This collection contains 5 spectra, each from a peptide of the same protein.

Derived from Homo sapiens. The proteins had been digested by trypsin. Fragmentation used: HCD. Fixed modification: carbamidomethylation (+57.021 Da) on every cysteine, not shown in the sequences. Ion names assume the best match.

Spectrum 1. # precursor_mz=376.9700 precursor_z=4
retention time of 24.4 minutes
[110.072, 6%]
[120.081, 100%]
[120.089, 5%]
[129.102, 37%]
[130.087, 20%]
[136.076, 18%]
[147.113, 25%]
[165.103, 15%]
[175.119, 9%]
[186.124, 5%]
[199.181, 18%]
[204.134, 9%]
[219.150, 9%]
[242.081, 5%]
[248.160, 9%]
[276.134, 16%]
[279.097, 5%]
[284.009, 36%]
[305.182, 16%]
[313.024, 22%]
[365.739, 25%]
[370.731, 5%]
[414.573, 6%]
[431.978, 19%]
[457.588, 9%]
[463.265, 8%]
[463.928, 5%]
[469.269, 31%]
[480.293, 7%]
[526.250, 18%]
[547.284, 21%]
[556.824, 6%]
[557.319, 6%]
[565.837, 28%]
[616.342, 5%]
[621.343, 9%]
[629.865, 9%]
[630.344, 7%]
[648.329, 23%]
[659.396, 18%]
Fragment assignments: 147.113 (y1 +K); 204.134 (y2 +G); 305.182 (y3 +T); 547.284 (y6 +GAN); 648.329 (y7 +T); 565.837 (y11++); 629.865 (y12++ +Q); 469.269 (y13+++ +F); 129.102 (y1-H2O); 130.087 (y1-NH3); 186.124 (y2-H2O); 557.319 (y11-NH3++); 370.731 (b6-H2O++); 219.150 (a2); 276.134 (FQ internal); 120.081 (imm. F)
Likeliest peptide: VFQVRKVTGANTGK (high, 99%)

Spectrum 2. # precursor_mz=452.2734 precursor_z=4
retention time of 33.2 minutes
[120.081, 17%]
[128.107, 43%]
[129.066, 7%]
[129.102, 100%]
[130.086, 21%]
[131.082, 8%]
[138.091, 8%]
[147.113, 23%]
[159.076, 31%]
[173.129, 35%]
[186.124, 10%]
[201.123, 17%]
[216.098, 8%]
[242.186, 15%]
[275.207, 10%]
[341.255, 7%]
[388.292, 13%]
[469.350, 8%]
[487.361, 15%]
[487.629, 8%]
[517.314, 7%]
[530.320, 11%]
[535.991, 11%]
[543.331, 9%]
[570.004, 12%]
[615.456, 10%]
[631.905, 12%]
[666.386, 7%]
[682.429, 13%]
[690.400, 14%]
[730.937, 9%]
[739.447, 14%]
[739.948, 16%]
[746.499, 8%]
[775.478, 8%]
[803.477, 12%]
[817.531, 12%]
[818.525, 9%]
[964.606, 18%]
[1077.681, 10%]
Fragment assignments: 147.113 (y1 +K); 275.207 (y2 +K); 388.292 (y3 +L); 487.361 (y4 +V); 615.456 (y5 +K); 746.499 (y6 +M); 817.531 (y7 +A); 964.606 (y8 +F); 1077.681 (y9 +I); 631.905 (y11++ +GK); 682.429 (y12++ +T); 739.447 (y13++ +N); 803.477 (y15++ +GA); 535.991 (y15+++); 201.123 (b2 +VT); 129.102 (y1-H2O); 130.086 (y1-NH3); 469.350 (y4-H2O); 730.937 (y13-NH3++); 173.129 (a2); 129.066 (GA internal); 131.082 (TG-CO internal); 159.076 (TG internal); 186.124 (GK internal); 216.098 (NT internal); 242.186 (KI internal); 341.255 (KVL internal); 120.081 (imm. F); 739.948 (y13++ isotope)
Likeliest peptide: VTGANTGKIFAMKVLKK (high, 99%)

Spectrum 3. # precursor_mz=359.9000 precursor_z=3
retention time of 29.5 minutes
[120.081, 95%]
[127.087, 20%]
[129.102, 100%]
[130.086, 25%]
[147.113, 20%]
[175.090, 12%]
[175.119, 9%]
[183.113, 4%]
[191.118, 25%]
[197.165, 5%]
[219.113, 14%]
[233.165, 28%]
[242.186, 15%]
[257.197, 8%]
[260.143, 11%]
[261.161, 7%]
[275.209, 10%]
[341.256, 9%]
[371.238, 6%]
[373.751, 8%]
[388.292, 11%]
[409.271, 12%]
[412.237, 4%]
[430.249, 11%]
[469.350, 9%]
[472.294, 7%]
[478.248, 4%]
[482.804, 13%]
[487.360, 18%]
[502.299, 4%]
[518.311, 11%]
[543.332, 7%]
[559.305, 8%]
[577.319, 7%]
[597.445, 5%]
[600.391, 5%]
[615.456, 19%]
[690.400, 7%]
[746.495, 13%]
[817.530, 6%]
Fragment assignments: 147.113 (y1 +K); 275.209 (y2 +K); 388.292 (y3 +L); 487.360 (y4 +V); 615.456 (y5 +K); 746.495 (y6 +M); 373.751 (y6++); 817.530 (y7 +A); 409.271 (y7++); 482.804 (y8++ +F); 261.161 (b2 +IF); 690.400 (b6); 129.102 (y1-H2O); 130.086 (y1-NH3); 257.197 (y2-H2O); 469.350 (y4-H2O); 233.165 (a2); 191.118 (FA-CO internal); 219.113 (FA internal); 242.186 (LK internal); 260.143 (MK internal); 341.256 (KVL internal); 430.249 (AMKV internal); 472.294 (MKVL internal); 478.248 (FAMK internal); 120.081 (imm. F)
Likeliest peptide: IFAMKVLKK (high, 99%)

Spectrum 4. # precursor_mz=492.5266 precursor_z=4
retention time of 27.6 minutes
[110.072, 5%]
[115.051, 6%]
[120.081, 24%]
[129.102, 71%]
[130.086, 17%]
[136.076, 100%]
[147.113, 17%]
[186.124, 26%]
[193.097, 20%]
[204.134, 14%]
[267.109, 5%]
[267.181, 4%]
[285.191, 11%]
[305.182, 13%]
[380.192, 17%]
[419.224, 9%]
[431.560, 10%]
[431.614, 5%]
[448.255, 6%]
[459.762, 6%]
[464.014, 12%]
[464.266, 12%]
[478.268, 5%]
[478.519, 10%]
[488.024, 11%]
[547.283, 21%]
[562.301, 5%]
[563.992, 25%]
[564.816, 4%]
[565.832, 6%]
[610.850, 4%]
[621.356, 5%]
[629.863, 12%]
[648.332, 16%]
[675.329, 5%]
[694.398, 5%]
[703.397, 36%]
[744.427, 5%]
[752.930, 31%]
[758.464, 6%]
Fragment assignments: 147.113 (y1 +K); 204.134 (y2 +G); 305.182 (y3 +T); 419.224 (y4 +N); 547.283 (y6 +GA); 648.332 (y7 +T); 565.832 (y11++); 629.863 (y12++ +Q); 703.397 (y13++ +F); 752.930 (y14++ +V); 563.992 (y16+++ +GK); 464.014 (y17++++ +Y); 478.268 (y18++++ +G); 115.051 (b2 +GG); 562.301 (b6); 610.850 (b11++); 129.102 (y1-H2O); 130.086 (y1-NH3); 186.124 (y2-H2O); 621.356 (y12-NH3++); 694.398 (y13-H2O++); 744.427 (y14-NH3++); 488.024 (p-H2O++++); 285.191 (GKV internal); 448.255 (YGKV internal); 120.081 (imm. F); 136.076 (imm. Y); 464.266 (y17++++ isotope); 478.519 (y18++++ isotope)
Likeliest peptide: GGYGKVFQVRKVTGANTGK (high, 99%)

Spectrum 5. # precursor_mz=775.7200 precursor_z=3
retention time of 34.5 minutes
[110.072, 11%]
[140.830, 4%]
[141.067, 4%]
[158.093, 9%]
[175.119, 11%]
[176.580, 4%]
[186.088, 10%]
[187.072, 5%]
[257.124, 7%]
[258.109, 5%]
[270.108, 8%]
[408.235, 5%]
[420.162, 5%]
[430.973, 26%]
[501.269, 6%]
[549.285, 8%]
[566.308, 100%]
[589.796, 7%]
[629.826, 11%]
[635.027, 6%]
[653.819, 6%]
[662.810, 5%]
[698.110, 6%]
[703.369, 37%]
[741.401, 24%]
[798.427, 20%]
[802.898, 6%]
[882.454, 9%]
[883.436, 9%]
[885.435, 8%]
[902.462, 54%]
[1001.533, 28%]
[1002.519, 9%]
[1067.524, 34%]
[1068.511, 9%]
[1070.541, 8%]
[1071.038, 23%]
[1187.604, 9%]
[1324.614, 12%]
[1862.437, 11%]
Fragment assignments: 175.119 (y1 +R); 566.308 (y4 +PFF); 703.369 (y5 +H); 902.462 (y7 +QA); 1001.533 (y8 +V); 501.269 (y8++); 1187.604 (y10 +GE); 629.826 (y11++ +A); 1070.541 (y21++); 186.088 (b2 +NA); 257.124 (b3 +A); 741.401 (b8); 798.427 (b9 +G); 1067.524 (b12 +PGD); 1324.614 (b15 +AGE); 662.810 (b15++); 549.285 (y4-NH3); 885.435 (y7-NH3); 653.819 (b15-H2O++); 802.898 (b18-H2O++); 158.093 (a2); 187.072 (DA internal); 258.109 (AGE internal); 270.108 (PGD internal); 110.072 (imm. H)
Likeliest peptide: NAASRLGAGPGDAGEVQAHPFFR (high, 99%)

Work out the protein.
Ribosomal protein S6 kinase beta-1 (RPS6KB1, P23443).

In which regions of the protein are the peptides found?
GGYGKVFQVRKVTGANTGK (100-118), VFQVRKVTGANTGK (105-118), VTGANTGKIFAMKVLKK (111-127), IFAMKVLKK (119-127), NAASRLGAGPGDAGEVQAHPFFR (331-353).

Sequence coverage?
10% of the protein: 51 of 525 residues.